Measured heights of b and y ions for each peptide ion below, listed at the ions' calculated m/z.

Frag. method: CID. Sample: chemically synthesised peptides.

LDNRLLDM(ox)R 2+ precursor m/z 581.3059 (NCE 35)
175.119 1 y1
229.118 1 b2
250.135 1 b4++
322.154 55 y2
332.178 1 y5++
363.219 1 b6++
410.229 1 y6++
437.181 1 y3
467.250 80 y7++
494.250 1 b8++
499.262 1 b4
524.764 2 y8++
612.346 16 b5
663.349 1 y5
725.430 2 b6
819.451 1 y6
840.457 100 b7
933.493 1 y7
987.493 1 b8
1048.520 1 y8

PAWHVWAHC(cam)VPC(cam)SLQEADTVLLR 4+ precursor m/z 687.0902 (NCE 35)
201.147 4 y3++
246.621 4 b4++
288.203 23 y2
296.156 7 b5++
301.205 4 y5++
329.165 9 b8+++
355.176 3 b3
382.508 7 b9+++
389.195 5 b6++
394.237 2 y7++
401.287 53 y3
415.531 8 b10+++
424.714 11 b7++
458.759 10 y8++
492.235 21 b4
493.243 4 b8++
500.355 27 y4
501.225 16 b12+++
522.788 35 y9++
530.236 25 b13+++
573.259 37 b9++
579.330 17 y10++
591.304 5 b5
601.403 29 y5
610.617 100 b15+++
622.793 41 b10++
622.846 41 y11++
633.313 10 y16+++
656.992 19 y17+++
671.319 67 b11++
702.861 1 y12++
716.430 67 y6
749.335 71 b19+++
751.388 24 y13++
752.042 24 y19+++
777.383 24 b6
782.358 33 b20+++
787.467 44 y7
794.850 60 b13++
797.728 2 y20+++
800.922 13 y14++
820.053 91 b21+++
848.420 23 b7
851.393 92 b14++
857.747 46 b22+++
859.755 26 y21+++
915.422 71 b15++
916.510 70 y8
949.467 12 y16++
984.985 3 y17++
985.479 8 b8
1015.462 15 b17++
1044.568 30 y9
1072.975 8 b18++
1123.499 10 b19++
1127.559 5 y19++
1145.510 5 b9
1157.652 4 y10
1173.033 4 b20++
1229.575 5 b21++
1244.578 5 b10
1244.684 5 y11
1286.117 2 b22++
1324.647 1 y22++

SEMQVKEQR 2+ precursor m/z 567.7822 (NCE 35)
175.119 12 y1
217.082 13 b2
303.178 57 y2
330.195 6 y5++
348.122 7 b3
394.225 10 y6++
432.220 34 y3
459.745 100 y7++
476.181 17 b4
524.266 15 y8++
560.315 62 y4
575.249 9 b5
659.383 42 y5
703.344 4 b6
787.442 19 y6
832.387 41 b7
918.483 13 y7
960.445 11 b8

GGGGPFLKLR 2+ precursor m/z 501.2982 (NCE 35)
172.072 1 b3
175.119 15 y1
229.093 6 b4
288.203 24 y2
326.146 3 b5
338.729 3 y5++
387.255 76 y6++
414.242 1 b9++
415.766 100 y7++
416.298 100 y3
444.277 65 y8++
472.787 48 y9++
473.214 48 b6
529.382 34 y4
586.298 12 b7
676.450 14 y5
714.393 4 b8
773.503 36 y6
827.477 19 b9
830.525 5 y7
887.546 3 y8

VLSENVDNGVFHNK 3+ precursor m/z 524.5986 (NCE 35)
213.160 7 b2
261.156 1 y2
273.145 1 y4++
300.192 1 b3
351.190 1 y6++
398.215 1 y3
408.212 2 y7++
429.234 1 b4
465.725 3 y8++
515.259 7 y9++
543.277 1 b5
545.283 4 y4
572.281 4 y10++
636.802 2 y11++
642.346 1 b6
644.352 1 y5
656.320 2 b12++
680.318 100 y12++
701.373 1 y6
713.341 1 b13++
736.860 8 y13++
757.373 1 b7
815.416 2 y7
871.416 1 b8
928.437 1 b9
930.443 1 y8
1027.505 1 b10
1029.511 1 y9
1174.574 1 b11

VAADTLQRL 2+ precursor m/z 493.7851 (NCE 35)
171.113 17 b2
242.150 8 b3
265.176 1 y4++
288.203 19 y2
315.700 1 y5++
357.177 15 b4
373.214 2 y6++
408.732 13 y7++
416.262 29 y3
428.238 100 b8++
444.251 6 y8++
458.225 15 b5
529.346 22 y4
571.309 12 b6
630.393 18 y5
699.367 10 b7
745.420 25 y6
816.457 60 y7
855.468 10 b8
887.495 6 y8

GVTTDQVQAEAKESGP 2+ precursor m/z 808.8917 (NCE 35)
258.145 1 b3
260.124 5 y3
359.193 1 b4
389.167 6 y4
474.219 5 b5
508.256 1 y10++
517.262 51 y5
572.286 2 y11++
588.299 51 y6
602.278 9 b6
614.812 2 b12++
629.799 3 y12++
679.333 9 b13++
680.323 9 y13++
701.346 34 b7
717.341 32 y7
722.849 51 b14++
730.847 32 y14++
751.360 100 b15++
780.381 1 y15++
788.378 52 y8
829.405 19 b8
900.442 32 b9
916.437 35 y9
1015.505 22 y10
1029.485 33 b10
1100.522 42 b11
1143.564 14 y11
1228.617 15 b12
1258.591 6 y12
1357.659 36 b13
1359.639 5 y13
1444.691 30 b14
1460.686 1 y14
1501.713 13 b15

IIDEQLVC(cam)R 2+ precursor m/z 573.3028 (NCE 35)
175.119 7 y1
227.175 15 b2
274.155 1 y4++
335.150 29 y2
338.184 2 y5++
342.202 8 b3
434.218 30 y3
460.219 5 y7++
471.245 7 b4
516.761 5 y8++
547.302 20 y4
599.304 9 b5
675.361 16 y5
712.388 22 b6
804.403 12 y6
811.456 16 b7
919.430 100 y7
971.487 12 b8
1032.514 3 y8

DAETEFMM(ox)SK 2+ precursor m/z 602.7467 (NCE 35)
187.071 11 b2
234.145 19 y2
316.114 30 b3
381.180 40 y3
417.162 27 b4
445.193 2 y7++
509.715 32 y8++
512.221 42 y4
545.233 6 y9++
546.204 56 b5
659.289 89 y5
693.273 27 b6
788.332 53 y6
824.313 22 b7
889.379 100 y7
971.349 23 b8
1018.422 16 y8
1058.380 7 b9

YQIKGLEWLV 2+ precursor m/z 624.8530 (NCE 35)
231.170 7 y2
292.129 13 b2
405.213 12 b3
417.250 6 y3
479.292 3 y8++
509.771 14 b8++
533.308 5 b4
546.292 8 y4
566.313 100 b9++
590.330 2 b5
659.376 1 y5
703.414 15 b6
716.398 3 y6
832.456 13 b7
844.493 8 y7
957.577 20 y8
1018.536 30 b8
1131.620 4 b9

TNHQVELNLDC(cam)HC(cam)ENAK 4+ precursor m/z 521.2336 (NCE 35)
147.113 1 y1
177.082 1 b3++
216.098 1 b2
218.150 1 y2
231.121 3 y4++
241.111 1 b4++
253.447 1 y6+++
290.646 7 b5++
311.137 1 y5++
332.193 6 y3
345.132 1 y8+++
353.157 2 b3
355.167 15 b6++
379.666 8 y6++
382.827 3 y9+++
411.709 19 b7++
420.841 8 y10+++
458.536 22 y11+++
459.681 53 y7++
461.235 10 y4
468.730 7 b8++
481.215 4 b4
487.889 1 b12+++
501.550 7 y12+++
517.195 1 y8++
525.272 1 b9++
534.573 1 y13+++
541.233 1 b13+++
573.737 44 y9++
577.259 1 y14+++
580.284 10 b5
582.786 12 b10++
584.247 2 b14+++
621.266 4 y5
622.262 6 b15+++
622.946 12 y15+++
630.758 100 y10++
645.941 1 b16+++
660.960 8 y16+++
687.300 81 y11++
709.326 15 b6
751.822 27 y12++
758.325 3 y6
801.356 1 y13++
811.346 1 b13++
822.410 4 b7
865.385 1 y14++
918.356 1 y7
932.889 1 b15++
933.915 1 y15++
936.453 2 b8
968.407 1 b16++
1033.383 1 y8
1049.537 1 b9
1146.467 1 y9

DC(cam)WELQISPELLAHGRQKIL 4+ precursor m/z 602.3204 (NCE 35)
187.144 1 y3++
219.818 1 y5+++
238.826 1 y6+++
245.186 1 y2
251.173 1 y4++
276.065 11 b2
284.512 1 y7+++
308.191 1 y8+++
329.224 1 y5++
357.735 1 y6++
373.281 1 y3
383.580 1 y10+++
426.264 1 y7++
426.594 1 y11+++
458.945 30 y12+++
462.144 4 b3
501.340 1 y4
518.325 3 y9++
525.651 3 y14+++
568.337 7 y15+++
574.867 4 y10++
591.187 8 b4
606.032 1 y16+++
639.388 3 y11++
649.046 5 y17+++
657.441 1 y5
678.667 1 b17+++
687.914 100 y12++
704.271 11 b5
711.072 35 y18+++
714.462 1 y6
721.365 2 b18+++
731.430 59 y13++
764.416 1 y19+++
787.972 51 y14++
832.329 16 b6
852.002 8 y15++
875.417 1 b15++
908.544 9 y16++
922.558 1 y8
945.413 6 b7
953.467 1 b16++
1017.497 1 b17++
1032.446 2 b8
1035.642 1 y9
1081.544 1 b18++
1129.498 1 b9
1148.726 1 y10
1258.541 1 b10
1371.625 1 b11